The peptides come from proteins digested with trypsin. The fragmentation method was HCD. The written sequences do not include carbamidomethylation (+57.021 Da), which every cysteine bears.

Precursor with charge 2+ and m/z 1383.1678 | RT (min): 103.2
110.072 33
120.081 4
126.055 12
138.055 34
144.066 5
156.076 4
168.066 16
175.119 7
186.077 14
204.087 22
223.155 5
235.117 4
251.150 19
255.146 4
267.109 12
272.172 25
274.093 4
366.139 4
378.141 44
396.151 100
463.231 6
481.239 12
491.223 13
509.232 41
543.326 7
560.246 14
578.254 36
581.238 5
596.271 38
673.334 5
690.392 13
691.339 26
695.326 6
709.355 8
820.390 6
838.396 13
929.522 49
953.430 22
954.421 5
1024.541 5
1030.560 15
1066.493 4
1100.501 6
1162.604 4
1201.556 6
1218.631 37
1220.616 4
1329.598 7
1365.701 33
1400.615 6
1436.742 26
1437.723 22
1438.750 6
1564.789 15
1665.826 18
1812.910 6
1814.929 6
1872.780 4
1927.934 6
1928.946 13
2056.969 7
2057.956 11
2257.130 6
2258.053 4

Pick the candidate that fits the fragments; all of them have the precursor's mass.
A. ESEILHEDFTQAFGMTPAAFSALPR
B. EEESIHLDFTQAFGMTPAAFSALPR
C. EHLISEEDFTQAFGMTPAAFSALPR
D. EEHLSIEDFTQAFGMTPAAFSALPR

Answer: D, EEHLSIEDFTQAFGMTPAAFSALPR.

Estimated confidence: 99%
Fragment matches: imm(H) = 110.072; imm(F) = 120.081; y1 = 175.119; HL-CO internal = 223.155; HL internal = 251.150; y2-NH3 = 255.146; EH internal = 267.109; y2 = 272.172; b3-H2O = 378.141; b3 = 396.151; a4 = 481.239; b4-H2O = 491.223; b4 = 509.232; y5 = 543.326; b5-H2O = 578.254; b5 = 596.271; y6 = 690.392; b6-H2O = 691.339; b6 = 709.355; b7-H2O = 820.390; b7 = 838.396; y9 = 929.522; b8 = 953.430; y10 = 1030.560; b9 = 1100.501; b10 = 1201.556; y12 = 1218.631; b11 = 1329.598; y13 = 1365.701; b12 = 1400.615; y14 = 1436.742; y15 = 1564.789; y16 = 1665.826; y17 = 1812.910; y18 = 1927.934; y18 isotope = 1928.946; y19 = 2056.969; b19-H2O = 2057.956; y21 = 2257.130